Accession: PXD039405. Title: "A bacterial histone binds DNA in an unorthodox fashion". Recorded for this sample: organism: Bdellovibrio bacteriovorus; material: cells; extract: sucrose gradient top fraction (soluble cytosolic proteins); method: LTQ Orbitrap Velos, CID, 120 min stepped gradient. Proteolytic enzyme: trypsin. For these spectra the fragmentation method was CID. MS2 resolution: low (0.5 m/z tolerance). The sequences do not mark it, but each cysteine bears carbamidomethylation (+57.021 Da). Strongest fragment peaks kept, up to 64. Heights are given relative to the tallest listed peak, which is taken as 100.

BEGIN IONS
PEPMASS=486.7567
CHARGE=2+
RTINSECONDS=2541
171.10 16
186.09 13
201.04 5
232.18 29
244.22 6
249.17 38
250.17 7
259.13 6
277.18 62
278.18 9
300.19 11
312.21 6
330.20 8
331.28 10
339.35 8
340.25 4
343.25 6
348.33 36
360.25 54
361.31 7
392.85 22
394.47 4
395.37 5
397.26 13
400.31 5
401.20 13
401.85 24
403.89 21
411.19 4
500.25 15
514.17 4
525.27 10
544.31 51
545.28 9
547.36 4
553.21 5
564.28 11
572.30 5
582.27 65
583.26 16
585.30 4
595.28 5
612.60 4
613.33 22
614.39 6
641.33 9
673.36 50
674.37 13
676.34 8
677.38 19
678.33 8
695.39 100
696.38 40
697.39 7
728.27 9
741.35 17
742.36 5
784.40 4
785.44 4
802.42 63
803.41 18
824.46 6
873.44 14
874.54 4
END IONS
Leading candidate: VAEEALQGR
Match probability: 0.90
Elemental formula: C40H69N13O15 | Explained intensity: 45% | Cleavages seen: 7 of 8 | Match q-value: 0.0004 | Source protein: UDP-N-acetylmuramoyl-L-alanyl-D-glutamate--2,6-diaminopimelate ligase (murE, Q6MIF4) | Position in protein: 488-496 | Species: Bdellovibrio bacteriovorus
Fragment ions: b(2) 171.10, y(2) 232.18, b(3) 300.19, y(3)-NH3 343.25, y(3) 360.25, y(3) isotope 361.31, y(7)-H2O++ 392.85, a(4) 401.20, y(7)++ 401.85, b(4)-H2O 411.19, b(5) 500.25, y(5) 544.31, y(5) isotope 545.28, a(6) 585.30, b(6)-H2O 595.28, b(6) 613.33, b(6) isotope 614.39, y(6) 673.36, y(6) isotope 674.37, b(7) 741.35, b(7) isotope 742.36, y(7)-H2O 784.40, y(7) 802.42, y(7) isotope 803.41, y(8) 873.44, y(8) isotope 874.54